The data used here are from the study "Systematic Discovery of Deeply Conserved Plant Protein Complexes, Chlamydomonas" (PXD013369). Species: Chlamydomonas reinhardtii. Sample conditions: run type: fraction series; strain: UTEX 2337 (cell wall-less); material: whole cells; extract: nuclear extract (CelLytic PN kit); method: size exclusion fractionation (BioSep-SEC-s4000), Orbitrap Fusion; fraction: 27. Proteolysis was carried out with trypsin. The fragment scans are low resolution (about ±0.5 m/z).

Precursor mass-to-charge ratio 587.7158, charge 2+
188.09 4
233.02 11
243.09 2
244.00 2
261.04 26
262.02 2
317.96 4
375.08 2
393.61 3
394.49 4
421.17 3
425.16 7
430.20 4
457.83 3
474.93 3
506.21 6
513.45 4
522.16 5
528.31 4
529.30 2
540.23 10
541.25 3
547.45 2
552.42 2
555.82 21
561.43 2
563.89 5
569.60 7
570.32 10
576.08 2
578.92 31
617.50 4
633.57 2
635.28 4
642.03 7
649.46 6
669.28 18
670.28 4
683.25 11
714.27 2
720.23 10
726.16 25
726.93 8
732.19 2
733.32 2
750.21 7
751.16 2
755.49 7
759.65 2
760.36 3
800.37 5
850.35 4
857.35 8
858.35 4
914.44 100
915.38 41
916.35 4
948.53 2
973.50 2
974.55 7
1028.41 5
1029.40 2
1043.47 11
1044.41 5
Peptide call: MEGGMEDMM[+15.9949]K (uncertain); alternatively MEGGMEDM[+15.9949]MK (uncertain)
The peaks do not settle the modification site.
Annotated peaks under the best match: 425.16 is y3; 540.23 is y4; 669.28 is y5; 800.37 is y6; 857.35 is y7; 914.44 is y8; 1043.47 is y9; 261.04 is b2; 375.08 is b4; 506.21 is b5; 635.28 is b6; 750.21 is b7; 1028.41 is b9; 243.09 is b2-H2O; 732.19 is b7-H2O; 233.02 is a2; 578.92 is precursor-H2O++; 541.25 is y4 iso1; 670.28 is y5 iso1; 751.16 is b7 iso1; 858.35 is y7 iso1; 915.38 is y8 iso1; 1029.40 is b9 iso1; 1044.41 is y9 iso1